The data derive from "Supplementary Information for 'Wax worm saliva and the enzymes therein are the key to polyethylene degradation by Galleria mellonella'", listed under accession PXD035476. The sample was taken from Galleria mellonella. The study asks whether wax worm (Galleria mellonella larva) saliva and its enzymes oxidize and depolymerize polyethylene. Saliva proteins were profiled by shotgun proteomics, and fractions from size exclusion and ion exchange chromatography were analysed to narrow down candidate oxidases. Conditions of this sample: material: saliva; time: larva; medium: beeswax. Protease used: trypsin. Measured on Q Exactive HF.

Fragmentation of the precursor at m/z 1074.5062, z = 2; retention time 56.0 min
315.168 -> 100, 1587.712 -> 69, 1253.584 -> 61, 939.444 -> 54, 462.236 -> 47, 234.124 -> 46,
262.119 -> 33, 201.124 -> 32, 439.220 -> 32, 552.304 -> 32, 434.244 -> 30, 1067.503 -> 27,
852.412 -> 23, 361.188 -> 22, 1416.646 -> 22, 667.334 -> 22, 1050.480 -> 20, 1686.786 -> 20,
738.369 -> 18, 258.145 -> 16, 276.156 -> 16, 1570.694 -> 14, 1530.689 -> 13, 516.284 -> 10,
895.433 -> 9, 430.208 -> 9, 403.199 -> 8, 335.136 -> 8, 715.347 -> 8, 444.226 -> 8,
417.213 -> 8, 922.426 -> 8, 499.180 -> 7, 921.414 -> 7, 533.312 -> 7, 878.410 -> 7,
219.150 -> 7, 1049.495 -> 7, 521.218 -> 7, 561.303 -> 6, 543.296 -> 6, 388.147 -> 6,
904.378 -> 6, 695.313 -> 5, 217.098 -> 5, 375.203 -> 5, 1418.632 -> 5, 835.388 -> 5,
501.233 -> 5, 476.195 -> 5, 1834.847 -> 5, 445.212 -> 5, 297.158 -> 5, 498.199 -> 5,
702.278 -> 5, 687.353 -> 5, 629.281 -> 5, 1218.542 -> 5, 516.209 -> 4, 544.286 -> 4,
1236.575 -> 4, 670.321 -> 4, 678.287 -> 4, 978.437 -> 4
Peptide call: SINFVGNYWQSNADLYEK [very high]
Mods: none
Monoisotopic mass: 2146.9960 Da
Share of listed intensity explained: 86%
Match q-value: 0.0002
Protein's organism: Galleria mellonella
Measured neutral mass: 2146.998 Da
Order not fixed by the main ion series: S1-I2, E17-K18
Peak annotations:
- 315.17: b3
- 1587.71: y13
- 1253.58: y10
- 939.44: y8
- 462.24: b4
- 234.12: internal NF-CO
- 262.12: internal NF
- 201.12: b2
- 439.22: y3
- 552.30: y4
- 434.24: a4
- 1067.50: y9
- 852.41: y7
- 361.19: internal NFV
- 1416.65: y11
- 667.33: y5
- 1050.48: y9-NH3
- 1686.79: y14
- 738.37: y6
- 258.15: y2-H2O
- 276.16: y2
- 1570.69: y13-NH3
- 1530.69: y12
- 895.43: b8
- 335.14: internal GNY
- 715.35: b7-NH3
- 444.23: b4-H2O
- 922.43: y8-NH3
- 533.31: a5
- 878.41: b8-NH3
- 1049.50: y9-H2O
- 521.22: internal GNYW
- 561.30: b5
- 543.30: b5-H2O
- 388.15: internal SNAD
- 375.20: internal INF
- 835.39: y7-NH3
- 445.21: b4-NH3
- 297.16: b3-H2O